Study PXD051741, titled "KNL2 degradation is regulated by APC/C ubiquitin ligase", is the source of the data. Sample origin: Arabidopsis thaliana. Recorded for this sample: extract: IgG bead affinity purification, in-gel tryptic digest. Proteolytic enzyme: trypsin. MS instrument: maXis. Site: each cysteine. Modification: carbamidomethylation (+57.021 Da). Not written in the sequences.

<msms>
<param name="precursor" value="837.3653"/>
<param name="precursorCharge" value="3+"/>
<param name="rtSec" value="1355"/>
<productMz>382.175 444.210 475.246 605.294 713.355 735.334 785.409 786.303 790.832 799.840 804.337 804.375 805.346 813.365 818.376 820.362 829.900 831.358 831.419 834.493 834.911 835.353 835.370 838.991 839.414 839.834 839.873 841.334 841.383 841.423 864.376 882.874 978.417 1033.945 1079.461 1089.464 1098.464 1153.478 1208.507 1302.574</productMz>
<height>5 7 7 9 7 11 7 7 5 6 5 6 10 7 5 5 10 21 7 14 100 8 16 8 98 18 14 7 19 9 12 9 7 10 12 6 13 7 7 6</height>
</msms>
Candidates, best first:
#1 VSQESSKPGDASEETNEMEAEQK, highly likely
Modifications: none; Formula: C99H160N28O46S; Monoisotopic mass: 2509.0762 Da; Mass error: -0.9 ppm; Intensity explained: 26%; Cleavages seen: 10 of 22; Order taken from the database: S2-Q3, S5-K7, P8-E13, M18-E19, A20-K23
Assigned peaks: 475.246 is y4; 735.334 is y6; 864.376 is y7; 978.417 is y8; 1079.461 is y9; 1208.507 is y10; 882.874 is y16++; 1033.945 is y19++; 1098.464 is y20++; 804.337 is y22+++; 444.210 is b4; 1302.574 is b13; 1089.464 is y20-H2O++; 1153.478 is y21-H2O++; 831.358 is prec-H2O+++